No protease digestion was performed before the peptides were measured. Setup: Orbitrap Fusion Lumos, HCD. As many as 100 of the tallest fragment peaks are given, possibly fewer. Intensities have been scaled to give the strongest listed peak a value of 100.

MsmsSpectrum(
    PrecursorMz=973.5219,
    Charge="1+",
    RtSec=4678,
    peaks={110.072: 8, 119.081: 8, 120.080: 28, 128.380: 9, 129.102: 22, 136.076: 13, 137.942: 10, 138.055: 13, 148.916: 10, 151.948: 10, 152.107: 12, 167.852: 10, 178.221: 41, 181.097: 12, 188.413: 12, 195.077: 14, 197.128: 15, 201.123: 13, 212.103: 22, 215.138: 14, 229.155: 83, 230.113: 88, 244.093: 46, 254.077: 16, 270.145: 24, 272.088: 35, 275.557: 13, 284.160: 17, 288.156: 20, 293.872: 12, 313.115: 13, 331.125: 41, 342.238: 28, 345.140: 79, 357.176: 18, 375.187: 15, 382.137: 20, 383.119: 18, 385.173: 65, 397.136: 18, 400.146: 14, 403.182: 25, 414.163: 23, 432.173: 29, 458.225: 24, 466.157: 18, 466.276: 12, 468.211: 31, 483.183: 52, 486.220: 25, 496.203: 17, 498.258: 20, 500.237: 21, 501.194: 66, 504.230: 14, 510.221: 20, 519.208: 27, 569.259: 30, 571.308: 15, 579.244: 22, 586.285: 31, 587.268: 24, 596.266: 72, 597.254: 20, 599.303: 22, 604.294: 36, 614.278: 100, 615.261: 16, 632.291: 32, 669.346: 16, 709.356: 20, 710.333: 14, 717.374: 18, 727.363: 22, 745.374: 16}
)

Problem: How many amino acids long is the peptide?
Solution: A total of 9 residues.

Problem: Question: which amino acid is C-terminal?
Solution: Leucine or isoleucine [L/I].

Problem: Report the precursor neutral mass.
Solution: 972.515 Da, found by subtracting 1.00728 from the m/z and multiplying the difference by 1.

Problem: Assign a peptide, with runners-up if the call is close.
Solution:
* TQDSSILPL | 0.99

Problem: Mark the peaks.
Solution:
- 229.155: y2
- 342.238: y3
- 230.113: b2
- 345.140: b3
- 432.173: b4
- 519.208: b5
- 632.291: b6
- 745.374: b7
- 414.163: b4-H2O
- 501.194: b5-H2O
- 614.278: b6-H2O
- 615.261: b6-NH3
- 727.363: b7-H2O
- 604.294: a6
- 717.374: a7
- 270.145: int. SSI-H2O
- 288.156: int. SSI
- 313.115: int. QDS-H2O
- 331.125: int. QDS
- 403.182: int. DSSI

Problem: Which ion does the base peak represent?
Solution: m/z 614.278 is labelled b6-H2O, which refers to the first 6 residues (TQDSSI), charge 1+ after loss of water.